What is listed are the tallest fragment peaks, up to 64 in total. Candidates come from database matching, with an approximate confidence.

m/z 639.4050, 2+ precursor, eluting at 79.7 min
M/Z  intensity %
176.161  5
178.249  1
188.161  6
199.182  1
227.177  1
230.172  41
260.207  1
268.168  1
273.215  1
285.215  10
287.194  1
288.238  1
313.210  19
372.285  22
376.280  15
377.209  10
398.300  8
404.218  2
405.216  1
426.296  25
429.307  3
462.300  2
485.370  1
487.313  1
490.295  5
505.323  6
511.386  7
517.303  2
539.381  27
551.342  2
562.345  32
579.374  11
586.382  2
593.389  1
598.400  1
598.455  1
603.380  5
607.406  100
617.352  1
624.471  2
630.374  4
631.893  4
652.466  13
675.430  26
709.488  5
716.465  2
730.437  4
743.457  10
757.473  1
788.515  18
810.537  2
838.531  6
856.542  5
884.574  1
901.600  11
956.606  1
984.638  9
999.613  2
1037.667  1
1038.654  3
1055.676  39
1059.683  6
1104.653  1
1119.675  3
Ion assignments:
607.406  precursor-CH4SO^2
230.172  tag ion
562.345  y3
539.381  b3-CH4SO
675.430  y4
426.296  b2-CH4SO
788.515  y5
376.280  y1
652.466  b4-CH4SO
901.600  y6
377.209  b1
838.531  b6-CH4SO
505.323  y2
490.295  b2
709.488  b5-CH4SO
603.380  b3
462.300  a2
716.465  b4
487.313  y2-H2O
884.574  y6-NH3
Putative peptide: (+229.16)-M(+15.99)IIIGEK(+229.16)
How sure: tentative
Alternatives: (+229.16)-M(+15.99)ILIGEK(+229.16) (speculative)
Neutral mass: 1276.795 Da

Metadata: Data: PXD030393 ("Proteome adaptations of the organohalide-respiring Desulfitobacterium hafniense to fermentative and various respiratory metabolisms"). The material is from Desulfitobacterium hafniense DCB-2. Experimental condition: strain: DCB-2; material: cells; extract: OFF-Gel peptide fraction; fraction: 07. The proteins had been digested by trypsin. MS/MS on Orbitrap Fusion Lumos, fragmentation by HCD.